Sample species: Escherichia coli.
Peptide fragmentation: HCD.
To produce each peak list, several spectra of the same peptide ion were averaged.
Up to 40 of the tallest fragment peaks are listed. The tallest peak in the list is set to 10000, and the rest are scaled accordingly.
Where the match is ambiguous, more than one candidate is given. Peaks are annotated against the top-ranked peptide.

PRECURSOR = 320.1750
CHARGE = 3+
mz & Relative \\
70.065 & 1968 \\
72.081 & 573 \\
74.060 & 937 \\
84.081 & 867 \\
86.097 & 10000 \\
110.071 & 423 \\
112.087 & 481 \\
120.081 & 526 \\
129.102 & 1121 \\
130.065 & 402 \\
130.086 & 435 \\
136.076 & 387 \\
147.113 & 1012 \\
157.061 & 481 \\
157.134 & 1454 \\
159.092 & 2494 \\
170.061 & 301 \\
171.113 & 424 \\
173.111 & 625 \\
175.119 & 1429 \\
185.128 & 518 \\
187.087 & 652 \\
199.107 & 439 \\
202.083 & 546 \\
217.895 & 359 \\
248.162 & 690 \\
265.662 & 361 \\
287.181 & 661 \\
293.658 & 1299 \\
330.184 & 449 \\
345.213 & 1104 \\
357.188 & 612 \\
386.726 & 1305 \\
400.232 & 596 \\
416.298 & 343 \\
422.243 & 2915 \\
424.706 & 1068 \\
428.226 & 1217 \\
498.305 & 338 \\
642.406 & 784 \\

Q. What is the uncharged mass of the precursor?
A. By the relation M = (m/z − 1.00728) × 3, M is 957.503 Da.

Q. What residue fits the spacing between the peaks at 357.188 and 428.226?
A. Delta = 71.038; match: alanine (A) (residue mass 71.037).

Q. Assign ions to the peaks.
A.
mz,ion
147.113,y(1) +K
74.060,y(1)^2
248.162,y(2) +T
345.213,y(3) +P
173.111,y(3)^2
357.188,b(3) +ARE
428.226,b(4) +A
129.102,y(1)-H2O
130.086,y(1)-NH3
400.232,a(4)
70.065,Imm-P
84.081,Imm-K-NH3
112.087,Imm-R-NH3
159.092,Imm-W

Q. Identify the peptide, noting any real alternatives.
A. AREAWPTK
Match probability: 99%

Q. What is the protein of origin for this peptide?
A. GMP reductase (guaC, P60560), residues 145 to 152.

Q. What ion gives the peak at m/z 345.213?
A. The ion at m/z 345.213 is y(3), corresponding to the last 3 residues (PTK), charge 1+.